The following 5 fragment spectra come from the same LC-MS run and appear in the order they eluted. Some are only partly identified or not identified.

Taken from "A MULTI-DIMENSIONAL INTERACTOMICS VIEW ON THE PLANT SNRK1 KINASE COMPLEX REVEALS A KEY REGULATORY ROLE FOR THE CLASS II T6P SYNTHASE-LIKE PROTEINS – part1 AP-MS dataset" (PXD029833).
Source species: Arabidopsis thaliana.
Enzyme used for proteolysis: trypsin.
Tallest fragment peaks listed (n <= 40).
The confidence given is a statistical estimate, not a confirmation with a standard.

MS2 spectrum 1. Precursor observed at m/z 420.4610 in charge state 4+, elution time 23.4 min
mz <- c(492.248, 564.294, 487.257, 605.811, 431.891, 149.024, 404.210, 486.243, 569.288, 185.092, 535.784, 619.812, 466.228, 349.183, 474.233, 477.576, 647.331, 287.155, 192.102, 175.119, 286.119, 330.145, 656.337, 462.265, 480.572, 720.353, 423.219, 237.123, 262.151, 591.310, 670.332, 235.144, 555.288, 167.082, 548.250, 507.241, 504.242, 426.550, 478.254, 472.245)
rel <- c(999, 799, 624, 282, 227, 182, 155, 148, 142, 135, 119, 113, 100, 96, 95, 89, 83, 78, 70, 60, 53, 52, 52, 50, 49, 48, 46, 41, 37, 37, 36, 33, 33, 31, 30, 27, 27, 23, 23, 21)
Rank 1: none found
Observed mass: 1677.815 Da

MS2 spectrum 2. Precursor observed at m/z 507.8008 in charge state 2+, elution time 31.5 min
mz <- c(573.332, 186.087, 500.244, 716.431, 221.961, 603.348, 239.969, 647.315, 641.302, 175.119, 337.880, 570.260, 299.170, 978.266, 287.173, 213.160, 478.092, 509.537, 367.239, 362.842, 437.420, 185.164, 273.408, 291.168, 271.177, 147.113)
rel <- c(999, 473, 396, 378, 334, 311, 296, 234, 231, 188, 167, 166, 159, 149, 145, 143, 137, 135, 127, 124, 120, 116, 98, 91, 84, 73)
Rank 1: ANIIVAAASGK, high, 85%; alternatively something unlisted, very low, 15%
Intensity explained: 27%
Bonds covered: 5 of 10
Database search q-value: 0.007
Observed mass: 1013.587 Da
Fragment assignments:
mz,ion
147.113,y_1
186.087,b_2
271.177,a_3
291.168,y_3
299.170,b_3
603.348,y_7
716.431,y_8

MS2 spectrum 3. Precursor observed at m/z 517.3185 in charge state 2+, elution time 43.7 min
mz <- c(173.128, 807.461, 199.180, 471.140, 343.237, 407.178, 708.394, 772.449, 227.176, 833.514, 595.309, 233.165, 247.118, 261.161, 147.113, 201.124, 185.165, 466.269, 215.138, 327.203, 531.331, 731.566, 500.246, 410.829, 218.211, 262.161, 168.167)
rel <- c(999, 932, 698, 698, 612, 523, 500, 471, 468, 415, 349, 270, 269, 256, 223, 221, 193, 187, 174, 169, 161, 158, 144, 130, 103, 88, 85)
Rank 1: LLVIEFTAK, high, 95%
Intensity explained: 38%
Bonds covered: 5 of 8
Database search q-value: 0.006
Observed mass: 1032.622 Da
Fragment assignments:
mz,ion
147.113,y_1
199.180,a_2
201.124,y_2-NH3
227.176,b_2
466.269,y_4
595.309,y_5
708.394,y_6
807.461,y_7

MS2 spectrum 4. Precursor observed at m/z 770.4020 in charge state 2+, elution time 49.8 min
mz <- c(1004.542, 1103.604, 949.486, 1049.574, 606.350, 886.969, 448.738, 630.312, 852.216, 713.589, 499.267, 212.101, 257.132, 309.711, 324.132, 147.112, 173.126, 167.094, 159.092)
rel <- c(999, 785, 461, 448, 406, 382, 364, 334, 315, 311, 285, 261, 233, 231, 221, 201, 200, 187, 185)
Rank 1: no confident match
Observed mass: 1538.789 Da

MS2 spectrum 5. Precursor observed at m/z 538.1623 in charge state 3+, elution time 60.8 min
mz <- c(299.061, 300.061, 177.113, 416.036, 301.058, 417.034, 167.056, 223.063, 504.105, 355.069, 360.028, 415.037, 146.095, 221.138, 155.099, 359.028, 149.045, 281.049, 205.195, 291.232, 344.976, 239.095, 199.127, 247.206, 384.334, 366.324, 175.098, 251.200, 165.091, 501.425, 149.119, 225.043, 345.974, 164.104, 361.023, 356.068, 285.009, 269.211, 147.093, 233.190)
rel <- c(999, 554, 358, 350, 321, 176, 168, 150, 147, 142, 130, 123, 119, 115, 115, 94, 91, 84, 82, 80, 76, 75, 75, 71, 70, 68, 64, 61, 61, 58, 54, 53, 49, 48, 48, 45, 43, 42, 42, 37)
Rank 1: no peptide assigned
Observed mass: 1611.465 Da